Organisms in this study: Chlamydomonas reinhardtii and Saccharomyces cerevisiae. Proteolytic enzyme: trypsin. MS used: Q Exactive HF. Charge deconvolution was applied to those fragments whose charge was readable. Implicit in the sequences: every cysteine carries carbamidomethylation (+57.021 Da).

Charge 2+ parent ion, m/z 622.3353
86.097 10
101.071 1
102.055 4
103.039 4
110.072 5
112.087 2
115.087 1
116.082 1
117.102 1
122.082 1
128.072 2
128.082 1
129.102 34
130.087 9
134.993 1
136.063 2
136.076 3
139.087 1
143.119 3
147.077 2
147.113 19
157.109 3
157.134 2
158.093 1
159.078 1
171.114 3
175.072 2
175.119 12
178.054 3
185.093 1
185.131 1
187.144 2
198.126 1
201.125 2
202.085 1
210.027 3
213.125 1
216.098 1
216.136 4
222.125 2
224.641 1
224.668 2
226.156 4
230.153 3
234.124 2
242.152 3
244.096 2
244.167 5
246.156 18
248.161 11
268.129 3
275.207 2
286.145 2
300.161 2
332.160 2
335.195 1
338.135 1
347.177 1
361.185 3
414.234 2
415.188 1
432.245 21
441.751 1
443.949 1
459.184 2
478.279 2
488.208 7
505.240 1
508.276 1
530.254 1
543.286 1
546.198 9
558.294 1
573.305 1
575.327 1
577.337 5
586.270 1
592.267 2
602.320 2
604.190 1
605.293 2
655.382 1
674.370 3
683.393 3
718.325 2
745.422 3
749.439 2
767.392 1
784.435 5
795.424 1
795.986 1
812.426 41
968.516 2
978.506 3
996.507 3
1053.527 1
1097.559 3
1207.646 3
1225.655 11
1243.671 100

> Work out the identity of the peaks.
147.113 (y1 +K), 248.161 (y2 +T), 335.195 (y3 +S), 432.245 (y4 +P), 674.370 (y6 +LE), 812.426 (b7), 996.507 (b9 +PS), 1097.559 (b10 +T), 129.102 (y1-H2O), 130.087 (y1-NH3), 230.153 (y2-H2O), 414.234 (y4-H2O), 978.506 (b9-H2O), 784.435 (a7), 968.516 (a9), 1243.671 (parent), 86.097 (immonium L/I), 101.071 (immonium Q), 102.055 (immonium E), 112.087 (immonium R-NH3)

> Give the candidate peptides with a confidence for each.
* RPQSTLEPSTK: 0.99

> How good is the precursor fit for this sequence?
Error -0.6 ppm vs. calculated m/z 622.3357.

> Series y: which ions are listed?
y1, y2, y3, y4 and y6.